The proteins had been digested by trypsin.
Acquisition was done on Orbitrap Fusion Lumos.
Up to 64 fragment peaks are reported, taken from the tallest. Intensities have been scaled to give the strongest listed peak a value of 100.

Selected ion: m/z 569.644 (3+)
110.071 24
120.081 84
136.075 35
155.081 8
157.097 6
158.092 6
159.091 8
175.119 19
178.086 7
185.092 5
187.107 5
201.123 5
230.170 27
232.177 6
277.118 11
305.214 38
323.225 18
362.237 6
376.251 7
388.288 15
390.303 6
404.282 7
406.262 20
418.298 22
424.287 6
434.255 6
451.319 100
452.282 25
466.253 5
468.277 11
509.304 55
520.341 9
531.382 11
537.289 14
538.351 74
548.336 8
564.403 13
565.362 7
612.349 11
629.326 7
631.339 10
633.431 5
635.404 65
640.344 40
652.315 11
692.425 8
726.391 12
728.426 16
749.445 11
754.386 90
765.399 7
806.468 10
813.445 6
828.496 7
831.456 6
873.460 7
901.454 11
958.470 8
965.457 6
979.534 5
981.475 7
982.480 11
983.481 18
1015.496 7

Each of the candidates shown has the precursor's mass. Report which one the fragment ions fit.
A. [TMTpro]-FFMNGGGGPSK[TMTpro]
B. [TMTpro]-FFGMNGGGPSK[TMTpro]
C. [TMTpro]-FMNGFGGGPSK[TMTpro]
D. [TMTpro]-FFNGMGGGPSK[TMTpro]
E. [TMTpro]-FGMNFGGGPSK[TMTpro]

It's E: [TMTpro]-FGMNFGGGPSK[TMTpro]. A count of matched b and y ions gives 10 for A, 10 for B, 11 for C, 10 for D and 13 for E.

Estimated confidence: 99%
Peak identities: 451.32 (y1), 754.39 (b4), 120.08 (immonium F), 538.35 (y2), 635.40 (y3), 509.30 (b2), 640.34 (b3), 305.21 (tag ion), 452.28 (b1), 726.39 (a4), 901.45 (b5), 612.35 (a3), 749.45 (y5), 806.47 (y6), 520.34 (y2-H2O), 958.47 (b6), 692.43 (y4), 155.08 (internal GP), 873.46 (a5), 1015.50 (b7), 157.10 (internal PS-CO), 424.29 (a1), 185.09 (internal PS)